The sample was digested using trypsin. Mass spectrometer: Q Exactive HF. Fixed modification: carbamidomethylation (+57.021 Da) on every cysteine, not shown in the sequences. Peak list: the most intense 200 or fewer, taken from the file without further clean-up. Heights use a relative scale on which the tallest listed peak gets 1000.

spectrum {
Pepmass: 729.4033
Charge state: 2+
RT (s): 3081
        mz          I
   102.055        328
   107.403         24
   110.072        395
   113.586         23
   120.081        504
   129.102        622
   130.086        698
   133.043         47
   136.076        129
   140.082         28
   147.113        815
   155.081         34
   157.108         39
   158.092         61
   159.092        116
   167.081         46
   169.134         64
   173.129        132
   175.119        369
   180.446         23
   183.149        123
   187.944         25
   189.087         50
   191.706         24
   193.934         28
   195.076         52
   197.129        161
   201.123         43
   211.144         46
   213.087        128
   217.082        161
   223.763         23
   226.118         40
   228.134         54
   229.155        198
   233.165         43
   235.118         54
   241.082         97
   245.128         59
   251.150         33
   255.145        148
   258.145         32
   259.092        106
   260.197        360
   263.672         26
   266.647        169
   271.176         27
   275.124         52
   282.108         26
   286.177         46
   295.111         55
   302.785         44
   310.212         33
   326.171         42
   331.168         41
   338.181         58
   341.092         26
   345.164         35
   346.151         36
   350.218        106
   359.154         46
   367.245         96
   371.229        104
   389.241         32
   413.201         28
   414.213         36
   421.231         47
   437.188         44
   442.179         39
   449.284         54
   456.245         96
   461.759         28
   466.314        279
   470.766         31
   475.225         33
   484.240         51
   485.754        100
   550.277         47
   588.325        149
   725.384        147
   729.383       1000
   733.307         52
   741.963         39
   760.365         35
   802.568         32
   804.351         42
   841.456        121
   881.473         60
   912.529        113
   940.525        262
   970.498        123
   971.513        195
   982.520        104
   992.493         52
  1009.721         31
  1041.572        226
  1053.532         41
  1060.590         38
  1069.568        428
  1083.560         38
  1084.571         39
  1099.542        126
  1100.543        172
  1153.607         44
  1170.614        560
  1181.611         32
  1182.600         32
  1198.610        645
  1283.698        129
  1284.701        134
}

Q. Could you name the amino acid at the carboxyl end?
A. Lysine, symbol K.

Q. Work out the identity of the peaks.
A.
imm. E 102.055
imm. F 120.081
y1-H2O 129.102
y1-NH3 130.086
y1 147.113
a2 169.134
b2 197.129
y2 260.197
b3 310.212
internal PLR 367.245
y3-H2O 371.229
y3 389.241
b4-NH3 449.284
b8-H2O++ 461.759
b4 466.314
b8++ 470.766
internal PFTEEE 733.307
a8 912.529
b8 940.525
y8 992.493
a9 1041.572
b9 1069.568
a10 1170.614
b10 1198.610

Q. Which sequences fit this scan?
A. VPLRPFTEEEIK (prob. 99%)

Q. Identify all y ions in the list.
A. y1, y2, y3 and y8.

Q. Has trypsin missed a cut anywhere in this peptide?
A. The peptide contains none.

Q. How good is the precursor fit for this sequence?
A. Referenced to the computed m/z of 729.4036, the error is -0.4 ppm.